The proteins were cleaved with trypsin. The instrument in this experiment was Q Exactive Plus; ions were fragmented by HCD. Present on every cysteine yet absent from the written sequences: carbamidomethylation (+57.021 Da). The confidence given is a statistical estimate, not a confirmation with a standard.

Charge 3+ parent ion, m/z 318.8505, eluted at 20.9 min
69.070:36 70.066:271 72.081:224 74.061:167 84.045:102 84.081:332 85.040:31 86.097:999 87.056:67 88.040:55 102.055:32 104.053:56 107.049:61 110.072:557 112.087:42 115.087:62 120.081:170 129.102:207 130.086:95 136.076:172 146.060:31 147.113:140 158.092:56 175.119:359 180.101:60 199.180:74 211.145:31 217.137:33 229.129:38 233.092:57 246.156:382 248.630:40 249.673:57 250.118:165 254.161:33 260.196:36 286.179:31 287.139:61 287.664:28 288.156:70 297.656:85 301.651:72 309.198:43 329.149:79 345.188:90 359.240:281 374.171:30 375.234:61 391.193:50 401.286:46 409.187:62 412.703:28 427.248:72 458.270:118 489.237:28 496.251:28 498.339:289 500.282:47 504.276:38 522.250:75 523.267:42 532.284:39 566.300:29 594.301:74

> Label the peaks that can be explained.
147.113 y1 | 74.061 y1²⁺ | 260.196 y2 | 427.248 y7²⁺ | 566.300 b5 | 129.102 y1-H2O | 130.086 y1-NH3 | 594.301 internal-PRPNE | 70.066 imm. P | 84.045 imm. E-H2O | 84.081 imm. K-NH3 | 86.097 imm. L/I | 87.056 imm. N | 102.055 imm. E | 112.087 imm. R-NH3

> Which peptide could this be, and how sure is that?
TPRPNELK, 90%

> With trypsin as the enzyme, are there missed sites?
It has none.

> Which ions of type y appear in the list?
y1, y2 and y7.

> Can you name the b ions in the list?
b5.

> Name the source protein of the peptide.
Calmodulin-regulated spectrin-associated protein 2 (Camsap2, Q8C1B1), residues 961 to 968.